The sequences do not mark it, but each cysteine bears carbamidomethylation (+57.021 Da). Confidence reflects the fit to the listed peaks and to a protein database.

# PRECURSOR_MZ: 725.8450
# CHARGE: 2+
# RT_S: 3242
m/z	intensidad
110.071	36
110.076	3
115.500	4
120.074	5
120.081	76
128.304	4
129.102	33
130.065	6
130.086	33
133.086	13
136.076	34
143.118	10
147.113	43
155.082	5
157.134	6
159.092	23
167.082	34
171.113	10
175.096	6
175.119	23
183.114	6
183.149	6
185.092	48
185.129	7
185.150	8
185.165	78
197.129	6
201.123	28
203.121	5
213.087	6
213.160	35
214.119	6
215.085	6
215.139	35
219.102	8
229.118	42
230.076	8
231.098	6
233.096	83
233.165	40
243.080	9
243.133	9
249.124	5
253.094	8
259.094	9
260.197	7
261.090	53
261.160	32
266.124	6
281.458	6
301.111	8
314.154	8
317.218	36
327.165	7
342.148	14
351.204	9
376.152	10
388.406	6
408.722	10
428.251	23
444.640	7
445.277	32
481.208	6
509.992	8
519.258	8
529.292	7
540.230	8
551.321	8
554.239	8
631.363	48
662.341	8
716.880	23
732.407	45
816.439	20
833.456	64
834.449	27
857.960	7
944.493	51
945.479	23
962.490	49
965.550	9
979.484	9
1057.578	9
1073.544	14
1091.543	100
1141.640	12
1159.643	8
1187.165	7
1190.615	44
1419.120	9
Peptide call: EMVEETTWQGLK (prob. 0.99)
Molecular formula: C63H99N15O22S | Precursor mass error: -3.8 ppm | Explained intensity: 53% | Bond coverage: 10 of 11 | Organism: Homo sapiens | Order taken from the database: E1-M2
Fragment annotation: 129.102 y1-18, 130.086 y1-17, 143.118 GL-28 internal, 147.113 y1, 159.092 immonium W, 171.113 GL internal, 201.123 VE-28 internal, 213.087 ET-18 internal, 229.118 VE internal, 231.098 ET internal, 233.096 a2, 243.080 b2-18, 259.094 EE internal, 260.197 y2, 261.090 b2, 317.218 y3, 342.148 b3-18, 408.722 y7-17^2, 428.251 y4-17, 445.277 y4, 631.363 y5, 732.407 y6, 816.439 y7-17, 833.456 y7, 944.493 y8-18, 945.479 y8-17, 962.490 y8, 1073.544 y9-18, 1091.543 y9, 1190.615 y10

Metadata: Sampled organism(s): Homo sapiens. Fragmentation was done with HCD.